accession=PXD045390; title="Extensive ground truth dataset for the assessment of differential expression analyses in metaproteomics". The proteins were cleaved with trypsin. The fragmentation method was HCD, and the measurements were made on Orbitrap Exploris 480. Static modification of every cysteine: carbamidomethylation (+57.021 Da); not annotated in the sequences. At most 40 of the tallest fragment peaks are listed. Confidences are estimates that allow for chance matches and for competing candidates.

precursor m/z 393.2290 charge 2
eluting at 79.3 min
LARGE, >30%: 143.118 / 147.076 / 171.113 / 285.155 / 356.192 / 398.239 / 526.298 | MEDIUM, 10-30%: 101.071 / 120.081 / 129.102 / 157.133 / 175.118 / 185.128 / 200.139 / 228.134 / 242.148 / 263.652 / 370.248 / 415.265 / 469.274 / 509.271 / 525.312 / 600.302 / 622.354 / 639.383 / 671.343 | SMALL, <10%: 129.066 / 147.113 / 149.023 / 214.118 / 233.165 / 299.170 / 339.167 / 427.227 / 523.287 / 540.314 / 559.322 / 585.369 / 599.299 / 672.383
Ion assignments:
147.076	y(2)
171.113	b(2)
285.155	b(3)
398.239	b(4)
526.298	b(5)
639.383	b(6)
129.066	y(2)-H2O
242.148	y(3)-H2O
509.271	b(5)-NH3
622.354	b(6)-NH3
143.118	a(2)
157.133	internal IA-CO
185.128	internal IA
200.139	internal NL-CO
214.118	internal VN
228.134	internal NL
356.192	internal NLQ
469.274	internal NLQI
101.071	Q immonium
Assignment: AVNLQIAG
Chance of being right: 95%
Modified residues: none
Elemental formula: C34H60N10O11
Calculated mass: 784.4443 Da
Error: -1.1 ppm
Organism: Rhizobium johnstonii
Precursor neutral mass: 784.443 Da
Order not fixed by the main ion series: A1-V2, A7-G8